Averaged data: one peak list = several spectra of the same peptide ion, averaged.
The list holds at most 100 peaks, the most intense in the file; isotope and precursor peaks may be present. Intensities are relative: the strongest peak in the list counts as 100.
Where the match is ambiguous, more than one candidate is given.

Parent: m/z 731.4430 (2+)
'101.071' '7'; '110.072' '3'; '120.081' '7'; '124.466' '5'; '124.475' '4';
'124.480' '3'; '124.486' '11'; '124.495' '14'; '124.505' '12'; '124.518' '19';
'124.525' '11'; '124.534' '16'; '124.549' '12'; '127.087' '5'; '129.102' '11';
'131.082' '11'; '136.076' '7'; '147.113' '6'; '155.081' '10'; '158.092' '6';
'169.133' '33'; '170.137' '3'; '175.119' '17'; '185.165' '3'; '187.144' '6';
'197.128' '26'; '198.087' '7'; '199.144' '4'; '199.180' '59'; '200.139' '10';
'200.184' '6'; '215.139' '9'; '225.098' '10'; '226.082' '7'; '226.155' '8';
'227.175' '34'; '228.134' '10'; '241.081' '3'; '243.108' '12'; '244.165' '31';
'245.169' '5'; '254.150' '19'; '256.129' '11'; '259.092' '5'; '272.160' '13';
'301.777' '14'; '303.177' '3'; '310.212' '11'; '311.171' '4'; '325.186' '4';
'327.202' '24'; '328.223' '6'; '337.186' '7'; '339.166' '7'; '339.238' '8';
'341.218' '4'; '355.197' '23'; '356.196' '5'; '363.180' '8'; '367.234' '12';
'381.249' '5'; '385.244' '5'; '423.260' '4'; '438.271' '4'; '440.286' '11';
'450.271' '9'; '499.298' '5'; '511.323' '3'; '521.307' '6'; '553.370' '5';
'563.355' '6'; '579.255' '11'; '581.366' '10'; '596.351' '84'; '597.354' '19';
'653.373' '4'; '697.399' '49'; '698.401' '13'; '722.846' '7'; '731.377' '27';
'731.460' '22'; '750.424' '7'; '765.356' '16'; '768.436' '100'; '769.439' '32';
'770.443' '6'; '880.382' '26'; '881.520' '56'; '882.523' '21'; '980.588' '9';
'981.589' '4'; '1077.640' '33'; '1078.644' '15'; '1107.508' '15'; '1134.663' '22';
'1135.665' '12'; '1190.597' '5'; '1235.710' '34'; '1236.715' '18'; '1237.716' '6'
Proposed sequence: IITGPVIATPPVQR
Est. probability: 99%
Modified residues: none
Chemical formula: C67H116N18O18
Residues the ladder does not order: P11-V12
Fragment assignments: 101.071 = imm Q, 127.087 = internal GP-28, 155.081 = internal GP, 158.092 = y1-17, 169.133 = internal PV-28, 170.137 = internal PV-28 13C, 175.119 = y1, 187.144 = internal IT-28, 197.128 = internal PV, 199.180 = a2, 200.139 = internal VQ-28, 200.184 = a2 13C, 215.139 = internal IT, 227.175 = b2, 228.134 = internal VQ, 254.150 = internal GPV, 256.129 = internal TGP, 272.160 = internal ITG, 303.177 = y2, 310.212 = b3-18, 325.186 = internal PVQ, 328.223 = b3, 355.197 = internal TGPV, 356.196 = internal TGPV 13C, 367.234 = b4-18, 381.249 = internal PVIA, 385.244 = b4, 499.298 = y4, 553.370 = a6, 563.355 = b6-18, 581.366 = b6, 596.351 = y5, 597.354 = y5 13C, 697.399 = y6, 698.401 = y6 13C, 750.424 = y7-18, 768.436 = y7, 769.439 = y7 13C, 770.443 = y7 13C2, 881.520 = y8, 882.523 = y8 13C, 980.588 = y9, 981.589 = y9 13C, 1077.640 = y10, 1078.644 = y10 13C, 1134.663 = y11, 1135.665 = y11 13C, 1235.710 = y12, 1236.715 = y12 13C, 1237.716 = y12 13C2

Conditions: Source species: Escherichia coli. Fragmentation mode: HCD.